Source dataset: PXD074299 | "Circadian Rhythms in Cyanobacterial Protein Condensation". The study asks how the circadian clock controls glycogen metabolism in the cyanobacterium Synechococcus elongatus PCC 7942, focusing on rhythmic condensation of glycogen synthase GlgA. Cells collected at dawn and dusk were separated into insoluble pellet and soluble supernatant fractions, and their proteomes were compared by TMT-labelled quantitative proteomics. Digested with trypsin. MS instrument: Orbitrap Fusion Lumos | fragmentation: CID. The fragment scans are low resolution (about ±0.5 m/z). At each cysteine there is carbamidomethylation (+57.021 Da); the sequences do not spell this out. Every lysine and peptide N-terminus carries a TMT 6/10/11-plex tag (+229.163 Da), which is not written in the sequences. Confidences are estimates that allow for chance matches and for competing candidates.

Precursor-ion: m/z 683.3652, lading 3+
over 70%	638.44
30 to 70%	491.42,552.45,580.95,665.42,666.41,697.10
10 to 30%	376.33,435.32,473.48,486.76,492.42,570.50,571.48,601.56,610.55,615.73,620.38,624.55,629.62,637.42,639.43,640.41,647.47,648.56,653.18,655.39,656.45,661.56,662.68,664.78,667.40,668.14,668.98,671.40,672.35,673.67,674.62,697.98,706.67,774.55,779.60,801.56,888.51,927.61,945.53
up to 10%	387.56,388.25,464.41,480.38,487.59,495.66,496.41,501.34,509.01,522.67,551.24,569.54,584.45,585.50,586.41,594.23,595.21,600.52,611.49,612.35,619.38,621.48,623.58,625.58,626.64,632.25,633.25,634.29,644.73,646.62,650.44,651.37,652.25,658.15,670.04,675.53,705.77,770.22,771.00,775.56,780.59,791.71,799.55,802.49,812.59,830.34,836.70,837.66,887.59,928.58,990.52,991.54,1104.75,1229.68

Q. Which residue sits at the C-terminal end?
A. It is lysine (K).

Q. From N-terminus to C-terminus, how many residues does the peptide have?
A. A total of 14 residues.

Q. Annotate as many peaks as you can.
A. y1 (376.33), y2 (491.42), y3 (638.44), y4 (801.56), y5 (888.51), y6 (945.53), b5 (774.55), b7 (990.52), b8^2 (552.45), b9^2 (580.95), b10^2 (624.55), b12^2 (779.60), y6-H2O (927.61), b11-H2O^2 (697.10), y6^2 or y2-H2O (473.48), y2 M+1 (492.42), y3 M+1 (639.43), b5 M+1 (775.56), y4 M+1 (802.49)

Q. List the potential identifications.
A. CSAIISELGSYFDK
Probability: 99%

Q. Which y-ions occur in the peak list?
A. y1, y2, y3, y4, y5 and y6.

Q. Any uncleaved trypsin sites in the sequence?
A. Missed sites: 0.

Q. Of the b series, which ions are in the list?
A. b5, b7, b8, b9, b10 and b12.